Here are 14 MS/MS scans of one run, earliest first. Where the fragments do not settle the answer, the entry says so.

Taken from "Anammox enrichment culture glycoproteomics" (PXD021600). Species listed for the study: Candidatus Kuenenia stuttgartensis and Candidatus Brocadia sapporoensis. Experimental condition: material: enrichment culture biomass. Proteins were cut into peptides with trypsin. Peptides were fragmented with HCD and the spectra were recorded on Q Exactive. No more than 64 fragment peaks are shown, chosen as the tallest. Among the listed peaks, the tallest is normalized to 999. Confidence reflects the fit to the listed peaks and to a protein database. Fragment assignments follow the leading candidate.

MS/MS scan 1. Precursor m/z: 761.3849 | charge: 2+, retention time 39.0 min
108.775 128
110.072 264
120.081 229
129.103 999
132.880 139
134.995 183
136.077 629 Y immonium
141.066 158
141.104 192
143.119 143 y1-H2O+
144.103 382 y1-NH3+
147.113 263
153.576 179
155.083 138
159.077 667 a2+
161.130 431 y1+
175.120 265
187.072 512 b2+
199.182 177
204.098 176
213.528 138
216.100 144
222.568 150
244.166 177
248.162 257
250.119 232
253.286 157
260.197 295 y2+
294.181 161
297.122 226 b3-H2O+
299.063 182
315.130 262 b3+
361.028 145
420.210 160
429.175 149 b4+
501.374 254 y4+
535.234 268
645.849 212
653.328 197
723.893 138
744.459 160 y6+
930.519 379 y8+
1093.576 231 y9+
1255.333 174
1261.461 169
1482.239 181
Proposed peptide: DAQNYADQDKLVK[Methyl]
Confidence: leaning
Not ruled out: DAQNYADQDK[Methyl]LVK [doubtful]

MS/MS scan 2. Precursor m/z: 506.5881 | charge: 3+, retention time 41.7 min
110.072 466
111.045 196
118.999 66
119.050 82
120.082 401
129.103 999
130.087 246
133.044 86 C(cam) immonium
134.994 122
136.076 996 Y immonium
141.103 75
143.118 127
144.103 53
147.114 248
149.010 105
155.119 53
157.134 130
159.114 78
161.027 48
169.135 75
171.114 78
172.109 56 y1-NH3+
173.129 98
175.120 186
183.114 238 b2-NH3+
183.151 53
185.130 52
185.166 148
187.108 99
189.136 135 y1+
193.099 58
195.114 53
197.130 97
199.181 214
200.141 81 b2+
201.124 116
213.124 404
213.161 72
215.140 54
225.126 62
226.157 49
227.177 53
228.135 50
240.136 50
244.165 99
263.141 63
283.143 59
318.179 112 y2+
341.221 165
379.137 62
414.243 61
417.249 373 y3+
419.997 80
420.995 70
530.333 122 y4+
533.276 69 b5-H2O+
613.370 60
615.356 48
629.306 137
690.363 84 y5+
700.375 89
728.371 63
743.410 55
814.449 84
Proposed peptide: KATYSYNC[Carbamidomethyl]IVER[Methyl]
Confidence: tentative
Not ruled out: KATYSYNC[Carbamidomethyl]IVE[Methyl]R [doubtful]

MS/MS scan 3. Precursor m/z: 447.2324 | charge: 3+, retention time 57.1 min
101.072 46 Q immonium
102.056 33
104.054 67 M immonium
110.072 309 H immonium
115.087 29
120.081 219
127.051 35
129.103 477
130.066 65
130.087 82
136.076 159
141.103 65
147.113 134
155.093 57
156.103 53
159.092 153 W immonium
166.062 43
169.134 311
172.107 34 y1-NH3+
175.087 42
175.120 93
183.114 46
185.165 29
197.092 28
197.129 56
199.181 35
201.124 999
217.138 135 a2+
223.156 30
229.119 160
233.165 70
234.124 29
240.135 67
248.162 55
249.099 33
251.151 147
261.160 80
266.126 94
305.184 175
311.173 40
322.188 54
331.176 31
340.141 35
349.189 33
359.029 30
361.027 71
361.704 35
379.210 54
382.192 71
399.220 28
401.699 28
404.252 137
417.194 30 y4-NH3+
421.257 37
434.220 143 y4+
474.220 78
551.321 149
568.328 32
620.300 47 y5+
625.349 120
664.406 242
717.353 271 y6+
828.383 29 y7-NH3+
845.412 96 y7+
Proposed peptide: IMLHQPWGGMR[Methyl]
Confidence: doubtful
Not ruled out: none in contention

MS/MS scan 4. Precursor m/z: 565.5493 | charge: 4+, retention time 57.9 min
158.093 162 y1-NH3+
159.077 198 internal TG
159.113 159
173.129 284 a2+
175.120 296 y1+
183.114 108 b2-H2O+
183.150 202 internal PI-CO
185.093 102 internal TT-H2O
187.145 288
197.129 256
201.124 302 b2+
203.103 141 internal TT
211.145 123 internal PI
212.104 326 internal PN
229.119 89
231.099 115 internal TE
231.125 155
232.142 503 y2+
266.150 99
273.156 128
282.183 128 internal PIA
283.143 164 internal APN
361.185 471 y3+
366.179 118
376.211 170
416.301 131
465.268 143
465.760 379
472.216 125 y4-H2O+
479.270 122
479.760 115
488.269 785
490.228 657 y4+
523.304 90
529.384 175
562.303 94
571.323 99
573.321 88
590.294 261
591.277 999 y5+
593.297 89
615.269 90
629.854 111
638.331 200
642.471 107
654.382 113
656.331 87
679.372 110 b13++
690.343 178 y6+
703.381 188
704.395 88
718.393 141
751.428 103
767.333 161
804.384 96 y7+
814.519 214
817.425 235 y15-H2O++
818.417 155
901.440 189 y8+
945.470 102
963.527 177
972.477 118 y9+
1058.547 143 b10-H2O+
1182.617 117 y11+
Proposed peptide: ISTTGFGFKHPIAPNVTEEGR as its M+1 isotope
Confidence: confident
Not ruled out: none in contention

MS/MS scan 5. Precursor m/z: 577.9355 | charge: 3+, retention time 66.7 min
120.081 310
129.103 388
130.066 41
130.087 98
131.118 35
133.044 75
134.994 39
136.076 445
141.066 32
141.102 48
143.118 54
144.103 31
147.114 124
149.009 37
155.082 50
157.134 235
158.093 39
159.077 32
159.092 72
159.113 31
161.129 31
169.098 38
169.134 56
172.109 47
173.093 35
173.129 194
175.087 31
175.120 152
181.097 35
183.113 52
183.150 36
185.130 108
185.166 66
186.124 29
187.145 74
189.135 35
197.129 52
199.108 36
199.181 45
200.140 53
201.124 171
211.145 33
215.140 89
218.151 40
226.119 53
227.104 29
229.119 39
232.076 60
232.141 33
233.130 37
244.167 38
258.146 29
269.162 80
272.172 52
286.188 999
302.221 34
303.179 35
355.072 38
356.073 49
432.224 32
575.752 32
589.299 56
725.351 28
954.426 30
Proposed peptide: unknown

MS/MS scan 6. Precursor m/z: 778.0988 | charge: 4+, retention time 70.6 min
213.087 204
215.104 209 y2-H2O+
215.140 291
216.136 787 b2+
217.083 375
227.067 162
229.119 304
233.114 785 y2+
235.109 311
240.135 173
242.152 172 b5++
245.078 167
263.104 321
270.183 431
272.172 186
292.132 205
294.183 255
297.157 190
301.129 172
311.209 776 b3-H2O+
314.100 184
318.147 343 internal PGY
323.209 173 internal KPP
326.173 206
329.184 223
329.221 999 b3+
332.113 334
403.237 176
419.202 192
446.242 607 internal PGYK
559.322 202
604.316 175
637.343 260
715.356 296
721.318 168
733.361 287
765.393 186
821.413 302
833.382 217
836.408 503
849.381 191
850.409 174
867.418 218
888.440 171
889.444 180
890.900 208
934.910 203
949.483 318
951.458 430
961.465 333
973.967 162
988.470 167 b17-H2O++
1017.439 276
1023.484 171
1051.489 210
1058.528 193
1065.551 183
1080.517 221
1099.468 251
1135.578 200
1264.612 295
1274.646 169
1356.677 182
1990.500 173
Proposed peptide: SKLPGYKPPKYEDM[Oxidation]DDLDSSDFDSEDV as its M+1 isotope
Confidence: tentative
Not ruled out: SKLP[Oxidation]GYKPPKYEDMDDLDSSDFDSEDV as its M+1 isotope [doubtful]

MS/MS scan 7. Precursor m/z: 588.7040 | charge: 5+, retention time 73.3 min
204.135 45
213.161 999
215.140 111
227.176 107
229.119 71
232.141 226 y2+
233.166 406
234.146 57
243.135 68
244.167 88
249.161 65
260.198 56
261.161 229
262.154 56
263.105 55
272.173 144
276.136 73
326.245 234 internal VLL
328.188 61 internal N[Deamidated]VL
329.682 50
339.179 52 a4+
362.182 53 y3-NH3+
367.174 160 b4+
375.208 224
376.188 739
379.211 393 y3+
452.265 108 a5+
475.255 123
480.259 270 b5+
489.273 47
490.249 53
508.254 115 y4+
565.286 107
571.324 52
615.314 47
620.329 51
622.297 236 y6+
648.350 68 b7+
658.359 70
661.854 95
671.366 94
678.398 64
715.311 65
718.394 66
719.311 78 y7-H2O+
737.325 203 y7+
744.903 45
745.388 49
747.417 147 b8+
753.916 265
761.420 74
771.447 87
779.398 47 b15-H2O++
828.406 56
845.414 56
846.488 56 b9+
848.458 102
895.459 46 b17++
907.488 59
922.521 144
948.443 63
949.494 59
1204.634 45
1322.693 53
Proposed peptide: ATGHIPAVVYGHKEDN[Deamidated]VLLSVDGGEFGR as its M+1 isotope
Confidence: leaning
Not ruled out: ATGHIPAVVYGHKEDNVLLSVDGGEFGR as its M+2 isotope [doubtful]

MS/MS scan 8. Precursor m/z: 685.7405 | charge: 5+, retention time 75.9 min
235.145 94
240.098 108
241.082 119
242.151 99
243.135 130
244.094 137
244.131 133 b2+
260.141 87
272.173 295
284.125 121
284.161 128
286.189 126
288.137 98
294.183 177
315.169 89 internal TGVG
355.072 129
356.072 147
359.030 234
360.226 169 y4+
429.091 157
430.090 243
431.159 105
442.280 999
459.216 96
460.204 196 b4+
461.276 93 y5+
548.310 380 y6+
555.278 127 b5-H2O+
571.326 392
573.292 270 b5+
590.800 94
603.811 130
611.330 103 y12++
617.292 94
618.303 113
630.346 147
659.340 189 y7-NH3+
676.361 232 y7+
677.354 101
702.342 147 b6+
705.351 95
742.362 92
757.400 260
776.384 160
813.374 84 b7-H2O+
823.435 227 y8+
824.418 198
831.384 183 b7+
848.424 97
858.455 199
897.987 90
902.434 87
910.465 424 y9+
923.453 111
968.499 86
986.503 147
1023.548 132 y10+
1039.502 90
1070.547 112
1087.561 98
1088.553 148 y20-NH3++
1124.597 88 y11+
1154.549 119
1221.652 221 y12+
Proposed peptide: DKSEIEEATNNDVLHSEKYPTISFQSTGVGK as its M+1 isotope
Confidence: leaning
Not ruled out: DKSEIEEATN[Deamidated]NDVLHSEKYPTISFQSTGVGK [doubtful]

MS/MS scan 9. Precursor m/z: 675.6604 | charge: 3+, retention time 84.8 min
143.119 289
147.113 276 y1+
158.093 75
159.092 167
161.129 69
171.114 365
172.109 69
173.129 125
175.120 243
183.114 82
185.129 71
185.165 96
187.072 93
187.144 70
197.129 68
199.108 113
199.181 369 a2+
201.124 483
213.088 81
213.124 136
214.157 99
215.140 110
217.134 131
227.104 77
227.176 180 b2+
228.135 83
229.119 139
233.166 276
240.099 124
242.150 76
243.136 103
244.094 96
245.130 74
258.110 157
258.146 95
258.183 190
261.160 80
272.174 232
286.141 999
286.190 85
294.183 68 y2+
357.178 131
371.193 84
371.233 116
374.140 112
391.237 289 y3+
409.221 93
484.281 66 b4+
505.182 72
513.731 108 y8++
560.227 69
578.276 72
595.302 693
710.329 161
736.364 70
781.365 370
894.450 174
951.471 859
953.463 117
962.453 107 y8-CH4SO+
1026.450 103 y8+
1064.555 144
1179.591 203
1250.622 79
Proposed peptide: IIEQINEGTPEM[Oxidation]MMPFK as its M+1 isotope
Confidence: doubtful
Not ruled out: IIEQINEGTPEMM[Oxidation]MPFK as its M+1 isotope [doubtful]; IIEQINEGTPEMMM[Oxidation]PFK as its M+1 isotope [doubtful]

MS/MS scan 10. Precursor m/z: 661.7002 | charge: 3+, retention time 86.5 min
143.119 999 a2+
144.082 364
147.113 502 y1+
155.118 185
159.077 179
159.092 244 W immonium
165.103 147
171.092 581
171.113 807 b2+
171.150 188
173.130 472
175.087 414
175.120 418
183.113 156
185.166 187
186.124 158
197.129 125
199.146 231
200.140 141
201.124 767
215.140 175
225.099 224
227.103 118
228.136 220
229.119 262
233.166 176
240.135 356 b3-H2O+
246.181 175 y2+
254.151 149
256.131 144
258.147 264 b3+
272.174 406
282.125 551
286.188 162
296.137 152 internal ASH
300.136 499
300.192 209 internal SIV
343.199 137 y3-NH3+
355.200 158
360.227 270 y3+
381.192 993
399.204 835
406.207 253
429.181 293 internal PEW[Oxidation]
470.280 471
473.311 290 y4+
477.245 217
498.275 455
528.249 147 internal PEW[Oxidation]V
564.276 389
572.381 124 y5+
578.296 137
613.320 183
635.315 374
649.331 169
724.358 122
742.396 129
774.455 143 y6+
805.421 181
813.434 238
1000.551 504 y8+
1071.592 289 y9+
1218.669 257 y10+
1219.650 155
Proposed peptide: VASIVASHFAPEW[Oxidation]VLNVK
Confidence: leaning
Not ruled out: none in contention

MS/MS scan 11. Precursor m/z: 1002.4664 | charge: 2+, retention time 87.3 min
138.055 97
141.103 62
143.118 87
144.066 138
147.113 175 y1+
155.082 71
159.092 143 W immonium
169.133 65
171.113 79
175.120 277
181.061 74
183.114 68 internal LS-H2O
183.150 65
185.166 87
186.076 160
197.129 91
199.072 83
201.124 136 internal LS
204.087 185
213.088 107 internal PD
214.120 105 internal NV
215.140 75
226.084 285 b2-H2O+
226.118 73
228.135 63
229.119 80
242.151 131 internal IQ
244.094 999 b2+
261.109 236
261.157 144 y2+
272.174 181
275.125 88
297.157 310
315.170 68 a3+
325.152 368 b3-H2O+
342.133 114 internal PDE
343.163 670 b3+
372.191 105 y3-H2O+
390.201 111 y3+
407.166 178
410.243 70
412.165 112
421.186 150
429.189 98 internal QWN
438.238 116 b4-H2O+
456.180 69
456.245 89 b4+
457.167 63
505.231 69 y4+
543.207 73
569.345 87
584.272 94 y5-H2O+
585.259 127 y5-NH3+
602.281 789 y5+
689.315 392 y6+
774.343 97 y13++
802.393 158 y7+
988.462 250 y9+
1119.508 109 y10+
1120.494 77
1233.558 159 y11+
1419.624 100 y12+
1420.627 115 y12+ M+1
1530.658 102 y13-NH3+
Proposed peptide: ENVIQWNMGELSPDENK as its M+1 isotope
Confidence: confident
Not ruled out: none in contention

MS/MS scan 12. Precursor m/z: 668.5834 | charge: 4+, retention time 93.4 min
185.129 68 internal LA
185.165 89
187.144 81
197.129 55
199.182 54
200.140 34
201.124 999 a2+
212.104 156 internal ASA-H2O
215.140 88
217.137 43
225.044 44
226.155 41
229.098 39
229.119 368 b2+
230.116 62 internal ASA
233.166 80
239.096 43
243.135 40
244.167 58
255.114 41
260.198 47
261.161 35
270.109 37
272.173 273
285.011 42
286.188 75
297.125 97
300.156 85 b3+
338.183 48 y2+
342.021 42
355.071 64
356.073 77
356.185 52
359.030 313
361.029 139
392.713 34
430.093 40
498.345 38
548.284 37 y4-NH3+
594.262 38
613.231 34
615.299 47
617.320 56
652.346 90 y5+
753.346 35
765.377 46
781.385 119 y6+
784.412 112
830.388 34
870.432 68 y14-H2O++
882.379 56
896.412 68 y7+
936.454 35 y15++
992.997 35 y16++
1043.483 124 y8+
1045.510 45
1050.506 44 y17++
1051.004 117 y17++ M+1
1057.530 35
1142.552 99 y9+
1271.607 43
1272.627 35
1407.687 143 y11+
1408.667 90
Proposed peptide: DLASAIDLNNHVHQVFDESQVYR as its M+1 isotope
Confidence: confident
Not ruled out: none in contention

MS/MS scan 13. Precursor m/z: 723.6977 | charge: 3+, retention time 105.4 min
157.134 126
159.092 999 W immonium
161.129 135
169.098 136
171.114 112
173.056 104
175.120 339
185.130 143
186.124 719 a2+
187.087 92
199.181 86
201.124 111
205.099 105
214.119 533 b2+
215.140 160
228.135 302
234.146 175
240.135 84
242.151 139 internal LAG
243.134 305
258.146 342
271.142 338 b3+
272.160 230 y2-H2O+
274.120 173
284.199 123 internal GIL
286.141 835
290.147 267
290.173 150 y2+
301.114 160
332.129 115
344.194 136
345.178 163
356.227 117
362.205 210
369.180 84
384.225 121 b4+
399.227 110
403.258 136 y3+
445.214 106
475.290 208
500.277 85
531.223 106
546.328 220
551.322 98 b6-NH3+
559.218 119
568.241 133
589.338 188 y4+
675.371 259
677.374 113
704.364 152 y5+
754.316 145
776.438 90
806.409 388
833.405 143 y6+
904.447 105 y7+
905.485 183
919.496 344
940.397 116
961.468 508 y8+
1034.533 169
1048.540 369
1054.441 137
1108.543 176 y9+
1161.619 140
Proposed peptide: NVGILAGYSWFGAEDWIE[Methyl]K
Confidence: tentative
Not ruled out: NVGILAGYSWFGAEDWIEK[Methyl] [tentative]

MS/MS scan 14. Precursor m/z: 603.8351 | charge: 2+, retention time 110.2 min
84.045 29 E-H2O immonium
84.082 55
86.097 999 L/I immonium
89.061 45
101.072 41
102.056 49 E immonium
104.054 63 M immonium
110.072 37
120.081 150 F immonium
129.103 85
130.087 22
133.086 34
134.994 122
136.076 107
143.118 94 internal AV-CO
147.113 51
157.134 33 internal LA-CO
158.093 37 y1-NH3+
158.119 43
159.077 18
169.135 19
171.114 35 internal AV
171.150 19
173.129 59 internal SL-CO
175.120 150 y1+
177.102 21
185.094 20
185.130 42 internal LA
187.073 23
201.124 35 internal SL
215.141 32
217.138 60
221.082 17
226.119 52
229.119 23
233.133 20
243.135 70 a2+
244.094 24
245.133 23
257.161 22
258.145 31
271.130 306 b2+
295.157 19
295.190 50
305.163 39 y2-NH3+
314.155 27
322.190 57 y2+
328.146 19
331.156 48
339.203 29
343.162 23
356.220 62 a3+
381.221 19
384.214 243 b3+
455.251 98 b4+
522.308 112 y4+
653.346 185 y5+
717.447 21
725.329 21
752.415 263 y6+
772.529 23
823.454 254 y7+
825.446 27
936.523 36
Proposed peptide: [Formyl]-ELLAVMSLFR
Confidence: fairly confident
Not ruled out: none in contention